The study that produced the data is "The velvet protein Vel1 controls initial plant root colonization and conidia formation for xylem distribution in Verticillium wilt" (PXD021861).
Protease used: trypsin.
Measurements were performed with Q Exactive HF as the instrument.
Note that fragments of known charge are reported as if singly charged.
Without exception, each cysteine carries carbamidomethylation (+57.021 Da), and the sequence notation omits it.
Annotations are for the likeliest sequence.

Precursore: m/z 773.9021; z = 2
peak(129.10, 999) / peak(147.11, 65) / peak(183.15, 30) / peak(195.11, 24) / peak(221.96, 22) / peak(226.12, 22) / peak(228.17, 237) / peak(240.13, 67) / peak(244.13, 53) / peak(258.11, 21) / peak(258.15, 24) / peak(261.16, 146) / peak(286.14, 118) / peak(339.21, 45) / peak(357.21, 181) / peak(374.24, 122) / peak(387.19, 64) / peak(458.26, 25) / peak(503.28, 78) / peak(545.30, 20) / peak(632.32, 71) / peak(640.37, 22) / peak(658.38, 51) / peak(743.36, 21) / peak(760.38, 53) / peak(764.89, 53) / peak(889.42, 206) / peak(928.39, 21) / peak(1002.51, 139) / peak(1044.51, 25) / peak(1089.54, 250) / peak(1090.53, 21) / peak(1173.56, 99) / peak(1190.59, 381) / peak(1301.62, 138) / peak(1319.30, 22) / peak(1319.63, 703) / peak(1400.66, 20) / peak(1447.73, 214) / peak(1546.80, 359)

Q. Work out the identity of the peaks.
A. 147.11 is y1, 261.16 is y2, 374.24 is y3, 503.28 is y4, 632.32 is y5, 760.38 is y6, 889.42 is y7, 1002.51 is y8, 1089.54 is y9, 1190.59 is y10, 1319.63 is y11, 1447.73 is y12, 228.17 is b2, 357.21 is b3, 458.26 is b4, 545.30 is b5, 658.38 is b6, 1044.51 is b9, 1173.56 is b10, 129.10 is y1-H2O, 244.13 is y2-NH3, 743.36 is y6-NH3, 1301.62 is y11-H2O, 339.21 is b3-H2O, 640.37 is b6-H2O, 764.89 is precursor-H2O++, 1546.80 is precursor, 240.13 is internal-KE-H2O, 258.11 is internal-EQ, 258.15 is internal-KE

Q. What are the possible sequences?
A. VKETSIEQEELNK
Confidence in the match: 99%

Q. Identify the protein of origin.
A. Histidine kinase/HSP90-like ATPase domain-containing protein (BJF96_g10073, A0AA44W839), residues 254 to 266 (not unique: other genes encoding it, 1).

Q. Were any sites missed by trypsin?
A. Yes: after K2 (1 in all).

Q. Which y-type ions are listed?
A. y1, y2, y3, y4, y5, y6, y7, y8, y9, y10, y11 and y12.